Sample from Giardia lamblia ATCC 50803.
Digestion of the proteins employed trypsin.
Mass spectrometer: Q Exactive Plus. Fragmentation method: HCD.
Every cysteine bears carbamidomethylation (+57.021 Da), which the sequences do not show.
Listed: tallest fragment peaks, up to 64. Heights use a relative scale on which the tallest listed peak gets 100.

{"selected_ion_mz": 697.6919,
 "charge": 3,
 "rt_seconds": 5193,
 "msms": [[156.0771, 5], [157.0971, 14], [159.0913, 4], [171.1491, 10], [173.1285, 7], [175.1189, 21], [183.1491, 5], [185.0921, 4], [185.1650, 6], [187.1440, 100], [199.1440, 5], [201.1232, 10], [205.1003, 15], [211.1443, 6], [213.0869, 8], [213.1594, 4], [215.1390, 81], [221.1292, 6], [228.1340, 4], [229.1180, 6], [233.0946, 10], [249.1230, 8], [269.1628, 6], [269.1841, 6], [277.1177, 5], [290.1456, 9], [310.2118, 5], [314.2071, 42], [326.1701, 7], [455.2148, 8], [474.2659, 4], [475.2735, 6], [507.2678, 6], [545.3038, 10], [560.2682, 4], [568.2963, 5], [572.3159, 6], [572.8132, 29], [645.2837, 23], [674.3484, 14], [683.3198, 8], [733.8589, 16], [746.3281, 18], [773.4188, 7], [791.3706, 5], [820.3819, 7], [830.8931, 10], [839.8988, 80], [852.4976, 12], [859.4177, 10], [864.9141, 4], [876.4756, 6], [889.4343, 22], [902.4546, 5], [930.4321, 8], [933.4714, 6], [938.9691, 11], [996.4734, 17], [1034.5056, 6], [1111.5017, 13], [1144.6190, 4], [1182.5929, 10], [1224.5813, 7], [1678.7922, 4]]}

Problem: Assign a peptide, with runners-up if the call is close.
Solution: TLVVPDLELDHLTPEEDR
Conf.: 99%

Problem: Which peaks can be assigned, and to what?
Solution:
- 171.15: int(VV-CO)
- 175.12: y_1+
- 185.09: int(PD-CO)
- 185.17: int(LV-CO)
- 187.14: a_2+
- 199.14: int(VV)
- 201.12: int(DL-CO)
- 213.09: int(PD)
- 213.16: int(LV)
- 215.14: b_2+
- 229.12: int(DL)
- 290.15: y_2+
- 314.21: b_3+
- 326.17: int(PDL)
- 455.21: int(PDLE)
- 568.30: int(PDLEL)
- 645.28: y_5+
- 683.32: int(PDLELD)
- 733.86: y_12++
- 746.33: y_6+
- 791.37: y_13++
- 830.89: y_14-H2O++
- 839.90: y_14++
- 859.42: y_7+
- 889.43: y_15++
- 938.97: y_16++
- 996.47: y_8+
- 1111.50: y_9+
- 1224.58: y_10+
- 1678.79: y_14+

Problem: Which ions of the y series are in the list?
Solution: y1, y2, y5, y6, y7, y8, y9, y10, y12, y13, y14, y15 and y16.

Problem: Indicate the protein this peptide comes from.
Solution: Uncharacterized protein (GL50803_007207, A8BBV1, Giardia intestinalis), residues 107 to 124.

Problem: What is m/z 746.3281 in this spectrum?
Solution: The peak at m/z 746.3281 is assigned to y_6+, which represents the last 6 residues (TPEEDR), charge 1+.